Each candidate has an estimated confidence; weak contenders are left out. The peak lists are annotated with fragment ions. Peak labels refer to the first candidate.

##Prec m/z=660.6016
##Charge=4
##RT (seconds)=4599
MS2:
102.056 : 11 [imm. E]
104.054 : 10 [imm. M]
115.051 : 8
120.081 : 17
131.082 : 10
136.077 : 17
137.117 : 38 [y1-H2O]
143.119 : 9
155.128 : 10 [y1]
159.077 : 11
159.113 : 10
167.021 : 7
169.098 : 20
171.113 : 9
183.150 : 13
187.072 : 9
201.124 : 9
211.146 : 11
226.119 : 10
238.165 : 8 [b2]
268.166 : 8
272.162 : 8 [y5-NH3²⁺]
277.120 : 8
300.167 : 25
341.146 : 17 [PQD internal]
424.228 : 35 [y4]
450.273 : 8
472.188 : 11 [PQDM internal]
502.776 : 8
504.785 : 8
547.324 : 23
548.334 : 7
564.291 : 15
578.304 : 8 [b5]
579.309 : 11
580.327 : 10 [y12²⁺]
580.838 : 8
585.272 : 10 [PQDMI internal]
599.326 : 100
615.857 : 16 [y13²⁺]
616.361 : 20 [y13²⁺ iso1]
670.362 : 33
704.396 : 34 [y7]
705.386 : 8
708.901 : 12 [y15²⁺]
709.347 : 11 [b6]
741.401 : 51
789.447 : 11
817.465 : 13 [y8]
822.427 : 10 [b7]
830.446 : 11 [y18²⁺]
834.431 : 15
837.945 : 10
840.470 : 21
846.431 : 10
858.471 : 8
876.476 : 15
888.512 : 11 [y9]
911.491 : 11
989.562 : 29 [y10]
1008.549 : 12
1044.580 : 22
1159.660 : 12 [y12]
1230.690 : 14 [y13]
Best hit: TK(+8)PQDMISAGGESVAGITAISGK(+8)PGDK(+8)
Estimated confidence: 0.99
Other possibilities: none
PTMs: a heavy SILAC label on K2, a heavy SILAC label on K23 and a heavy SILAC label on K27
Calculated monoisotopic mass: 2638.3698 Da
Precursor error: +2.8 ppm
Share of listed intensity explained: 37%
Cleavages seen: 14 of 26
Protein match: Calpastatin (CAST, P20810)
Protein's organism: Homo sapiens
Neutral mass: 2638.377 Da

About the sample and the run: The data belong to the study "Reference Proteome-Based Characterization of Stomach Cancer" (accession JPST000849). Material from Homo sapiens was analysed. Sample conditions: strain: SNU-16; material: cells; health: stomach cancer; fraction: fraction 6. The proteins had been digested by trypsin. The peptide ions were fragmented by HCD; the mass spectrometer was Q Exactive.